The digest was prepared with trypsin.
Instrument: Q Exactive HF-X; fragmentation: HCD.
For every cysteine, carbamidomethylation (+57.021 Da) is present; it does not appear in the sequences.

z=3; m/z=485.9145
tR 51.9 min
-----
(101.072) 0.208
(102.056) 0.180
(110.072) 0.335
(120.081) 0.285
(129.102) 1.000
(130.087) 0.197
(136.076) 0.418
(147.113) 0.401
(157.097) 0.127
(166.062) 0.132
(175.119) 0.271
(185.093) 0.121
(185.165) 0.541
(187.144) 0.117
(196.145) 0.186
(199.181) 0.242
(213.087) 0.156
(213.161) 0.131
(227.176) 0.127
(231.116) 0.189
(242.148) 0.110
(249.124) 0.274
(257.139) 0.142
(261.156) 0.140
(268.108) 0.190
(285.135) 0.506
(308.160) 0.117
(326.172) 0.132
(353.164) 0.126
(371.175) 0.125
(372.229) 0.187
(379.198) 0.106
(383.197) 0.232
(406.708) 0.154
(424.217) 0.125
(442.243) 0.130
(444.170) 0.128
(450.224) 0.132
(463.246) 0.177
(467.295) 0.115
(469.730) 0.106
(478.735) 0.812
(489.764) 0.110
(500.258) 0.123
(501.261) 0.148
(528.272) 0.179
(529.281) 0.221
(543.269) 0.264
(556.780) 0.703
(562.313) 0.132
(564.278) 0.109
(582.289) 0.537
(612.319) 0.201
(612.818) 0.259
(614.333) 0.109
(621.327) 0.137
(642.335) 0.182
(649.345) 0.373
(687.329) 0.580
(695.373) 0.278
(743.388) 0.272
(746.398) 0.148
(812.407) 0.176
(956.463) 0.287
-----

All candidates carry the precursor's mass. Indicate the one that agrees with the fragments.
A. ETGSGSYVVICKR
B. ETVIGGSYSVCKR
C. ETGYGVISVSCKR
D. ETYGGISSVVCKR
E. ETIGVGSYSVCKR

E (ETIGVGSYSVCKR). How many b and y ions match? 2 for A, 9 for B, 3 for C, 3 for D and 11 for E.

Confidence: 99%
Peak assignments:
ion	m/z
y8++	478.74
y10++	556.78
imm(Y)	136.08
y5	649.35
y8	956.46
y1	175.12
b4-H2O	383.20
a1	102.06
y9++	528.27
y3	463.25
y6	812.41
b2-H2O	213.09
y6++	406.71
y7++	450.22
b3-H2O	326.17
y4	562.31
y8-H2O++	469.73